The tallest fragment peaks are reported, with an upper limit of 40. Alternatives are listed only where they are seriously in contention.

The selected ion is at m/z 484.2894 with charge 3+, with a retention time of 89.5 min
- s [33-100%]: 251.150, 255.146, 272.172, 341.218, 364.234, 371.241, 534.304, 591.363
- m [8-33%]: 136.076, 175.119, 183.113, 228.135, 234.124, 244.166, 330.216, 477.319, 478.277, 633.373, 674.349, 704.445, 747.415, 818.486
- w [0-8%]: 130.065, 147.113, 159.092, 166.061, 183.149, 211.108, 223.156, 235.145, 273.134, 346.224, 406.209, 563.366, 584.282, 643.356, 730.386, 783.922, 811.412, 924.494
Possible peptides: {"LHLLNLNVYVPR": "very strong, 99%"}
Modified residues: none | Formula: C68H111N19O16 | Monoisotopic mass: 1449.8456 Da | Precursor mass error: +0.5 ppm | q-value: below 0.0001 | Taxon: Cajanus cajan
Assigned peaks: y4 at 534.304, y3 at 371.241, b2 at 251.150, b5 at 591.363, b3 at 364.234, y2 at 272.172, y2-NH3 at 255.146, y1 at 175.119, y5 at 633.373, Y immonium at 136.076, b6 at 704.445, y6 at 747.415, int(HLLN) at 478.277, b7 at 818.486, b4 at 477.319, a2 at 223.156, a5 at 563.366, b3-H2O at 346.224, y6-NH3 at 730.386
Looks chimeric with: LNWLLHFGEPPK (3+, m/z 484.27): y1 at 147.113, b2 at 228.135, y2 at 244.166, y3 at 341.218, y6 at 674.349, y7 at 811.412, y8 at 924.494

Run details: Organism of origin: Cajanus cajan. Experimental condition: material: leaf. The proteins underwent trypsin digestion. Spectra were acquired on Q Exactive HF.